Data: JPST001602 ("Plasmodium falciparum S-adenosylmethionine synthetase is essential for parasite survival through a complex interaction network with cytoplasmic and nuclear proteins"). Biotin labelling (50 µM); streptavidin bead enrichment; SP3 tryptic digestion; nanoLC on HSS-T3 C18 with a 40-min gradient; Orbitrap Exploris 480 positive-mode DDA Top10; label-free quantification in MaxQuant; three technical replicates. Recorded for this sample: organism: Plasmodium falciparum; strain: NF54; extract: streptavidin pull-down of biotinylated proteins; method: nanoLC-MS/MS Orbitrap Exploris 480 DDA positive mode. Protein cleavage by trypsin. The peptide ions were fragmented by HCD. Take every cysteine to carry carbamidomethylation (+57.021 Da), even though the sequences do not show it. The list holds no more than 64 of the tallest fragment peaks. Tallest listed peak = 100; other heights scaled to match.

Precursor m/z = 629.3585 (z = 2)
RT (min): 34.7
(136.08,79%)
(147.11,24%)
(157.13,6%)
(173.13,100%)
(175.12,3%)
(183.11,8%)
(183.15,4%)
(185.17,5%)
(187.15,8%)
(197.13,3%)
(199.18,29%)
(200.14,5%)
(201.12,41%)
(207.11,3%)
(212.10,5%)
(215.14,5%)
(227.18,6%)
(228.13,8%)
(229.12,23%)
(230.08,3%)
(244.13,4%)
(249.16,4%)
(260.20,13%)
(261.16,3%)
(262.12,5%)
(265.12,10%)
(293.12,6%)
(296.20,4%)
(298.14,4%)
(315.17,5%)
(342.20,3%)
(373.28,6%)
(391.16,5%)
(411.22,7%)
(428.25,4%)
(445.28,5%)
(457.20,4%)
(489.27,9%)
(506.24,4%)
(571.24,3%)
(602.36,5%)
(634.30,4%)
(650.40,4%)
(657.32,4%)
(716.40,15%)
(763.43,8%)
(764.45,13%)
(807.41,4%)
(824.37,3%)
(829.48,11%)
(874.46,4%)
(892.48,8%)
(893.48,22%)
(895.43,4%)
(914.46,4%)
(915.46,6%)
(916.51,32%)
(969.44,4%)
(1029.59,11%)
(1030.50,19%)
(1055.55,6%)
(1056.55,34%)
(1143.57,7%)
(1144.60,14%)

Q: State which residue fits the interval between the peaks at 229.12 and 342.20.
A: The observed gap, 113.08, agrees with the residue mass of leucine or isoleucine (L/I), 113.08.

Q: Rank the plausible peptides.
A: IDISININDIK
Probability correct: 99%

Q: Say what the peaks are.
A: {"y1": 147.11, "y2": 260.20, "y4": 489.27, "y5": 602.36, "y6": 716.40, "y7": 829.48, "y8": 916.51, "y9": 1029.59, "y10": 1144.60, "b2": 229.12, "b3": 342.20, "b4-H2O": 411.22, "a2": 201.12, "int SIN": 315.17, "int ISIN": 428.25}
Probably mixed in: SLYENFELLK (2+), giving y3 373.28, y6 763.43, y7 892.48, y8 1055.55